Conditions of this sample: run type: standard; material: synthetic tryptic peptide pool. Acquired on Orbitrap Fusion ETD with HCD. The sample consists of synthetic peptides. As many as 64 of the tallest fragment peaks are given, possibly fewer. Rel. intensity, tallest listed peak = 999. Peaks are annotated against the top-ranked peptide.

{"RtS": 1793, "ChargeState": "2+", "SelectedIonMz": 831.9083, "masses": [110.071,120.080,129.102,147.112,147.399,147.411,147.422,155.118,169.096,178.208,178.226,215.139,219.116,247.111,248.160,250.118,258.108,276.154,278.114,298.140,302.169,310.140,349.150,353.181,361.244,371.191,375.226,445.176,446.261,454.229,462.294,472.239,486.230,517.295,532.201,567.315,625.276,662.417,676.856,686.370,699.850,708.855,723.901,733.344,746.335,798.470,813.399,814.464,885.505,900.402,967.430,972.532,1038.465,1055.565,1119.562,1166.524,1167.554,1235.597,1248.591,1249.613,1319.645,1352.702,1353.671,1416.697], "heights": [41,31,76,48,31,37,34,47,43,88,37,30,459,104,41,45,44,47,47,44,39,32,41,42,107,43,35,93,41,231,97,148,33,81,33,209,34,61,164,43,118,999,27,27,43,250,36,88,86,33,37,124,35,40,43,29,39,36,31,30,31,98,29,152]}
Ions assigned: 129.102 -> y1-H2O | 147.112 -> y1 | 169.096 -> internal-PA | 219.116 -> a2 | 247.111 -> b2 | 276.154 -> y2 | 298.140 -> internal-PAE | 371.191 -> internal-AAVE | 375.226 -> y3 | 445.176 -> internal-PAEM(ox) | 446.261 -> y4 | 517.295 -> y5 | 532.201 -> internal-PAEM(ox)S | 676.856 -> y14-CH4SO²⁺ | 699.850 -> y14-H2O²⁺ | 708.855 -> y14²⁺ | 798.470 -> y8 | 885.505 -> y9 | 972.532 -> y10 | 1055.565 -> y11-CH4SO | 1119.562 -> y11 | 1319.645 -> y13 | 1352.702 -> y14-CH4SO | 1416.697 -> y14
ID: M(ox)VPAEM(ox)SSPALAAVEK 0.99
Monoisotopic mass: 1661.8004 Da
Matched intensity: 60%
Bonds covered: 11 of 15
Measured neutral mass: 1661.802 Da